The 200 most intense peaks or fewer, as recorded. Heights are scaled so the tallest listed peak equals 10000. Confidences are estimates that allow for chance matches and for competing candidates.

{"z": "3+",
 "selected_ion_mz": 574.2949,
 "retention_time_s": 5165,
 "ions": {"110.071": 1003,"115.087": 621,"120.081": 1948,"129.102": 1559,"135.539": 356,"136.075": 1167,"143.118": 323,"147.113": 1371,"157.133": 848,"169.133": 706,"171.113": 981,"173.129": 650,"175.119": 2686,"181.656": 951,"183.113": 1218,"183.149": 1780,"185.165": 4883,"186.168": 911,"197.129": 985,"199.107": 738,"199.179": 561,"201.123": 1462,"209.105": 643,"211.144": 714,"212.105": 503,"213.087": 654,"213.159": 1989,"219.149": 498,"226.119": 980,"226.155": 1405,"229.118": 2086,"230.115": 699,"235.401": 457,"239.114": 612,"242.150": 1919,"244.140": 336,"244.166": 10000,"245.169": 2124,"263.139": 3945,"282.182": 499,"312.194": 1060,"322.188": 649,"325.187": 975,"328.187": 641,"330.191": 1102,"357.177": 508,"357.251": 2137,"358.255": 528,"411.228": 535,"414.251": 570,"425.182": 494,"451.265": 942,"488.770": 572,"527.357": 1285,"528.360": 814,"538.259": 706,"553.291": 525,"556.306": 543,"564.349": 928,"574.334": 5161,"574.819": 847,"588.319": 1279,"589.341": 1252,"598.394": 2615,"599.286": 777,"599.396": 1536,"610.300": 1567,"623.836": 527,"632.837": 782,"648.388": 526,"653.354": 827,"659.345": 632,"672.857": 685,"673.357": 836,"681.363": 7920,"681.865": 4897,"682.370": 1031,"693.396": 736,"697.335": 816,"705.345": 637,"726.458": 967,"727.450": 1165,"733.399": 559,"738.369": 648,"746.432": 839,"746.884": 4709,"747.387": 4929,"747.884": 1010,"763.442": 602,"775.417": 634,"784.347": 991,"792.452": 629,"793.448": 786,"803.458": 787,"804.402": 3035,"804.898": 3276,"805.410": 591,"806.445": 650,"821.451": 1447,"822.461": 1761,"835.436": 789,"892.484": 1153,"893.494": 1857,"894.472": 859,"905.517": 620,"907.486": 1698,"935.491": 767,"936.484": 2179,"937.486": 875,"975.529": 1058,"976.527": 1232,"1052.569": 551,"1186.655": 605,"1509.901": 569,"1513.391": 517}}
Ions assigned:
m/z 136.08: imm(Y)
m/z 175.12: y1
m/z 201.12: a2
m/z 229.12: b2
m/z 451.27: y3
m/z 564.35: y4
m/z 623.84: y10-H2O^2
m/z 632.84: y10^2
m/z 672.86: y11-NH3^2
m/z 673.36: y11-NH3^2+i
m/z 681.36: y11^2
m/z 681.87: y11^2+i
m/z 682.37: y11^2+2i
m/z 697.34: b6-NH3
m/z 738.37: y12-NH3^2
m/z 746.88: y12^2
m/z 747.39: y12^2+i
m/z 747.88: y12^2+2i
m/z 763.44: y6
m/z 804.40: y13^2
m/z 804.90: y13^2+i
Suggested sequence: IDMPTREDQALIYR
Reliability: confident
Modifications: none; Molecular formula: C74H121N21O24S; Calculated monoisotopic mass: 1719.8614 Da; Mass error: +0.9 ppm; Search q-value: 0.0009; From protein: 3-hydroxyacyl-thioester dehydratase Y (htdY, I6YBZ8); Residues: 169-182; Measured neutral mass: 1719.863 Da; Order not shown by the fragments: T5-D8, Q9-A10, I12-Y13
Likely also present: VLLAHTDAATQAAVLPK [z=3] - y1 147.11, b2 213.16, y2 244.17, y3 357.25, y5 527.36, y6 598.39, b8 821.45, b9 892.48

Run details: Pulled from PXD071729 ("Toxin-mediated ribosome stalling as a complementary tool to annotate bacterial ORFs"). Sample: Mycobacterium tuberculosis H37Rv. Cultures induced with anhydrotetracycline 36 h, labelled with azidohomoalanine 12 h; newly synthesized proteins captured on alkyne click-chemistry resin, on-column trypsin digestion; label-free LC-MS/MS on Orbitrap Eclipse. The enzyme used for digestion was trypsin. Analysis was carried out on Orbitrap Eclipse.